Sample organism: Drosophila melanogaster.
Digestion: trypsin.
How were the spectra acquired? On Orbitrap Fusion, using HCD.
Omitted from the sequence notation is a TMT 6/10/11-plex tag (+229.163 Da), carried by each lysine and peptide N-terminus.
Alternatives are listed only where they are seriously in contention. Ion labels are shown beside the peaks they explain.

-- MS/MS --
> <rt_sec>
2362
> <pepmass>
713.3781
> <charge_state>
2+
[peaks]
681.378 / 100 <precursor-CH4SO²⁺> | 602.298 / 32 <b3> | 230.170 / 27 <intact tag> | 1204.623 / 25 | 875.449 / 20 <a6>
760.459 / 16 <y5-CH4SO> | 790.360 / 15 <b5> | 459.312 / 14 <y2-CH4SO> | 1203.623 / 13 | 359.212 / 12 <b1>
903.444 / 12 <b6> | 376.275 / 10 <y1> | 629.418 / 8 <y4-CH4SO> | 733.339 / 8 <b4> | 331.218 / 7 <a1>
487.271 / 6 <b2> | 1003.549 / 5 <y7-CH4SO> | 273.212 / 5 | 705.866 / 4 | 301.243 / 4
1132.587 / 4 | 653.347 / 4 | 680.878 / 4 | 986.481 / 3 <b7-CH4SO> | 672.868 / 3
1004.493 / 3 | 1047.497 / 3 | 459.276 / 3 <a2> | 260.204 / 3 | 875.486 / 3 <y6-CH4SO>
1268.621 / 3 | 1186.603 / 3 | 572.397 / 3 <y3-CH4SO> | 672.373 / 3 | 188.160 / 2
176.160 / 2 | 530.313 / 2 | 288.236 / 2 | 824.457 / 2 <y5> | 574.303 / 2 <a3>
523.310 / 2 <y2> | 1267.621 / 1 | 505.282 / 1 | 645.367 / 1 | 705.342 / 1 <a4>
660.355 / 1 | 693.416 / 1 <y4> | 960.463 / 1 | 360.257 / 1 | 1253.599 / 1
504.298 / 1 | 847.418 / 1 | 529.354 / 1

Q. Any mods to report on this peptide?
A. Yep: oxidation on M7.

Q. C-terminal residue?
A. That is lysine (K).

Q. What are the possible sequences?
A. EQDMGIM[Oxidation]K
Estimated probability: 99%
Lower-ranked matches: nothing close

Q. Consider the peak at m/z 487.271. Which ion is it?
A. That peak, m/z 487.271, is b2: the first 2 residues (EQ), charge 1+.